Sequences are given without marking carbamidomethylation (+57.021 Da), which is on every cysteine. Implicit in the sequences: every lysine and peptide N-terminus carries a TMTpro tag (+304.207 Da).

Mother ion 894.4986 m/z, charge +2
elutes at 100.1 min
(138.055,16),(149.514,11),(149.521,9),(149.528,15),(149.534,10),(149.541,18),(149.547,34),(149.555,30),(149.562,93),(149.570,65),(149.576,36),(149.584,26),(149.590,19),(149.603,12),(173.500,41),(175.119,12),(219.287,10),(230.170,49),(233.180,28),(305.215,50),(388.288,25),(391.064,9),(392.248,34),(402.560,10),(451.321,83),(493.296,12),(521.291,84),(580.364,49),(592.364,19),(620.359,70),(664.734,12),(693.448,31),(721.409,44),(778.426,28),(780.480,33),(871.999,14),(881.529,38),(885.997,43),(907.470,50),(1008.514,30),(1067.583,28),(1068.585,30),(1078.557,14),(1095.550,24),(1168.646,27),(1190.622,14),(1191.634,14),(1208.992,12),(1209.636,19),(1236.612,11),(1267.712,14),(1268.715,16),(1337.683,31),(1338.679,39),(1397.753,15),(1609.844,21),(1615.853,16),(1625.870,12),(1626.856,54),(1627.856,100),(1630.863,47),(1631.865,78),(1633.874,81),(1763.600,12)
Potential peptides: {"SEVTGETSLEK": "secure"}
Modifications: only the fixed ones
Precursor mass error: +0.9 ppm
Matched intensity: 46%
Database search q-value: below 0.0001
Observed mass: 1786.983 Da
Order not shown by the fragments: none
Peak identities: 451.32 -> y1 +K, 580.36 -> y2 +E, 693.45 -> y3 +L, 780.48 -> y4 +S, 881.53 -> y5 +T, 1067.58 -> y7 +GE, 1168.65 -> y8 +T, 1267.71 -> y9 +V, 392.25 -> b1 +S, 521.29 -> b2 +E, 620.36 -> b3 +V, 721.41 -> b4 +T, 778.43 -> b5 +G, 907.47 -> b6 +E, 1008.51 -> b7 +T, 1095.55 -> b8 +S, 1337.68 -> b10 +LE, 1190.62 -> b9-H2O, 493.30 -> a2, 592.36 -> a3, 886.00 -> parent-NH3++, 305.22 -> tag ion, 1068.59 -> y7 M+1, 1191.63 -> b9-H2O M+1, 1268.72 -> y9 M+1, 1338.68 -> b10 M+1

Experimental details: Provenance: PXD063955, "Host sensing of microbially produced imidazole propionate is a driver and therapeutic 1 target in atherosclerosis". The sample analysed here came from Mus musculus. Peptides were produced with trypsin as the protease. Instrument and fragmentation method: Orbitrap Fusion, HCD.